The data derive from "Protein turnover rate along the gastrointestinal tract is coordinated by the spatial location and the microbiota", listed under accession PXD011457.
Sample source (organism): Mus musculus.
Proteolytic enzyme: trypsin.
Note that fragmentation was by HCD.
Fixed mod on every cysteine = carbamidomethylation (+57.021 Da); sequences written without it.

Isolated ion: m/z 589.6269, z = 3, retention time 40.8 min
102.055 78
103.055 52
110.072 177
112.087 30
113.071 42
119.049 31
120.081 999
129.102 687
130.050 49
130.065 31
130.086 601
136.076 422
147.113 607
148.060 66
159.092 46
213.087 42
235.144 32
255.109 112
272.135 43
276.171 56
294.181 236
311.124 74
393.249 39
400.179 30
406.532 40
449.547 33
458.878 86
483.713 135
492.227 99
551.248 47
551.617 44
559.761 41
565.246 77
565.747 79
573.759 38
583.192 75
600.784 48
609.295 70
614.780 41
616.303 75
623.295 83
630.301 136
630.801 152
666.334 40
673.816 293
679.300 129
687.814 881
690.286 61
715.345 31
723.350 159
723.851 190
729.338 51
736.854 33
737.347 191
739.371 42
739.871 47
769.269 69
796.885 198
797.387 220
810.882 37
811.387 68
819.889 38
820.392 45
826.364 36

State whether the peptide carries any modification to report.
No modification to report.

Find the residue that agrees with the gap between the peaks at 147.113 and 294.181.
It works out to 147.068, which fits phenylalanine (F) (residue mass 147.068).

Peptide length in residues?
It contains 14 residues.

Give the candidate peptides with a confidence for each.
DRETMGHRYVEVFK, probability 0.98

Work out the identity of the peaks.
y1 +K	147.113
y2 +F	294.181
y3 +V	393.249
b2 +DR	272.135
b6	690.286
b8++ +HR	492.227
b9++ +Y	573.759
b10++ +V	623.295
b11++ +E	687.814
b12++ +V	737.347
b13++ +F	810.882
y1-H2O	129.102
y1-NH3	130.086
y2-H2O	276.171
y12-H2O++	739.371
b2-NH3	255.109
b8-NH3++	483.713
b9-NH3++	565.246
b10-NH3++	614.780
b11-NH3++	679.300
imm E	102.055
imm H	110.072
imm R-NH3	112.087
imm F	120.081
imm Y	136.076
b9-NH3++ M+1	565.747
y12-H2O++ M+1	739.871
b13++ M+1	811.387

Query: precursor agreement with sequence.
Since the calculated m/z is 589.6263, the error works out to +1.1 ppm.